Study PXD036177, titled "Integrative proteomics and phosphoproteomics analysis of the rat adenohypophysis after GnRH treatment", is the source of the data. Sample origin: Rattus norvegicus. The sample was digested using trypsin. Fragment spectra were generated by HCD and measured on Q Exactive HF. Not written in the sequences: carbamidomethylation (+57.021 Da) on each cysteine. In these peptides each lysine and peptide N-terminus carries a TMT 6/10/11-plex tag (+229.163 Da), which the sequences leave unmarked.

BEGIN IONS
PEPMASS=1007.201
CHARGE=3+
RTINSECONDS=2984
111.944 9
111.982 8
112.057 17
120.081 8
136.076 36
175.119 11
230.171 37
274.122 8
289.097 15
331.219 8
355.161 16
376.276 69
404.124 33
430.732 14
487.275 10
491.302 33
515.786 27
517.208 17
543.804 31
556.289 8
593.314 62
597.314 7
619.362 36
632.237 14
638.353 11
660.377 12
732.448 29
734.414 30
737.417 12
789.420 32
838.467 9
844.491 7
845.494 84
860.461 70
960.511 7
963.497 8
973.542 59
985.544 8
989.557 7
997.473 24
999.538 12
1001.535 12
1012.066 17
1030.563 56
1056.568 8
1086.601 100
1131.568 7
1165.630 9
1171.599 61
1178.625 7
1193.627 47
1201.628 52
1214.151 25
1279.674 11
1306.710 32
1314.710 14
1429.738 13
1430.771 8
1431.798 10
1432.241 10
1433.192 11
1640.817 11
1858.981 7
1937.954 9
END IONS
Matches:
  TFDPTTAFVVEDLKPNTEYAFR (confidence 90%)
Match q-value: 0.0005 | Neutral mass: 3018.581 Da
What each peak is: b3 = 593.314 | cleaved tag = 230.171 | imm(Y) = 136.076 | y10++ = 734.414 | y19++ = 1214.151 | y8 = 997.473 | b14++ = 1012.066 | prec-NH3+++ = 1001.535 | y1 = 175.119 | y4 = 556.289 | imm(F) = 120.081 | b1 = 331.219 | b7 = 963.497